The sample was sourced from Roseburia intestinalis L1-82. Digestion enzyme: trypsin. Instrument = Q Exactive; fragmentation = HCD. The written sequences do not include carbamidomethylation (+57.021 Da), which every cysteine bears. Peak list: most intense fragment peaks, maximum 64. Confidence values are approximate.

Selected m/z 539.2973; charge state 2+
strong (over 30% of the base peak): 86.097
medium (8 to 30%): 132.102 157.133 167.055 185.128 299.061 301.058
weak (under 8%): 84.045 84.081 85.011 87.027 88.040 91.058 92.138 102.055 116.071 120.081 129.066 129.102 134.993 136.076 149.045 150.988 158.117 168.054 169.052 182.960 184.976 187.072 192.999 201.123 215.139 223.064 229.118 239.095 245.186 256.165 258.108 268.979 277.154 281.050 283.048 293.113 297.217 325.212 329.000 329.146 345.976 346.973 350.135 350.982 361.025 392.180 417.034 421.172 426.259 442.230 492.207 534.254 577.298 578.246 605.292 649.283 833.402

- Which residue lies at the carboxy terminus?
  L/I, that is, leucine or isoleucine.

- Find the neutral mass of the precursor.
  1076.580 Da, from (m/z − 1.00728) × 2.

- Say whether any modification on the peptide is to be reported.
  No, none.

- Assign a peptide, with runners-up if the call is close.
  ALAGEYIDIL (99%)

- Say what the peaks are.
  84.045 E-H2O immonium; 86.097 L/I immonium; 88.040 D immonium; 102.055 E immonium; 129.066 internal AG; 132.102 y1; 136.076 Y immonium; 157.133 a2; 185.128 b2; 187.072 internal GE; 201.123 internal ID-CO; 229.118 internal ID; 245.186 y2; 256.165 b3; 258.108 internal AGE; 277.154 internal YI; 293.113 internal EY; 350.135 internal GEY; 392.180 internal YID; 421.172 internal AGEY; 442.230 b5; 577.298 a6; 605.292 b6; 833.402 b8

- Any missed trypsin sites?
  There are none.